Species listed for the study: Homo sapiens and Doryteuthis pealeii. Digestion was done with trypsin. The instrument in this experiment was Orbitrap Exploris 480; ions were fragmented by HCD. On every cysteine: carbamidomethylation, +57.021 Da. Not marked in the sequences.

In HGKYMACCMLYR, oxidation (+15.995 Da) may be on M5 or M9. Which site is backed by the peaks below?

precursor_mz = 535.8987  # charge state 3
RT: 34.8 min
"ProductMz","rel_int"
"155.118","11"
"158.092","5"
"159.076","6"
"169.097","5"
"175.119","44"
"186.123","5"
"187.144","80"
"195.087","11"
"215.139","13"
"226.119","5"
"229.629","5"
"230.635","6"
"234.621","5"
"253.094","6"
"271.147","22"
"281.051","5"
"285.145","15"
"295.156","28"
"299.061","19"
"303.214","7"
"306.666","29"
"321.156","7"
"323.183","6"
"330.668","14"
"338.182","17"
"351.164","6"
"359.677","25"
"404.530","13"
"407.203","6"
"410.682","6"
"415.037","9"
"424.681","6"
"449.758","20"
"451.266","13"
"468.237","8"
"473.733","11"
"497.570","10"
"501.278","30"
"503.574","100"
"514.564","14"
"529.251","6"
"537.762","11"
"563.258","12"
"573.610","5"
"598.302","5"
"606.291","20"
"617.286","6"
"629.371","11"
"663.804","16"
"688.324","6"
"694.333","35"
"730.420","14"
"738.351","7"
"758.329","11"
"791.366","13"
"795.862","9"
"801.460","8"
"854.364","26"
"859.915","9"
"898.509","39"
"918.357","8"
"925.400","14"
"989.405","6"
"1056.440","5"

Modified at M9: HGKYMACCM[Oxidation]LYR. Checked against b5 at 617.286, y5 at 758.329 and y6 at 918.357: M9 fits, no fit for M5.

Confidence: 99%
Peak identities:
* 175.119 = y1
* 338.182 = y2
* 451.266 = y3
* 598.302 = y4
* 758.329 = y5
* 918.357 = y6
* 989.405 = y7
* 195.087 = b2
* 323.183 = b3
* 617.286 = b5
* 688.324 = b6
* 424.681 = b7 2+
* 158.092 = y1-NH3
* 321.156 = y2-NH3
* 694.333 = y5-CH4SO
* 854.364 = y6-CH4SO
* 925.400 = y7-CH4SO
* 1056.440 = y8-CH4SO
* 468.237 = b4-H2O
* 234.621 = b4-H2O 2+
* 514.564 = parent-CH4SO 3+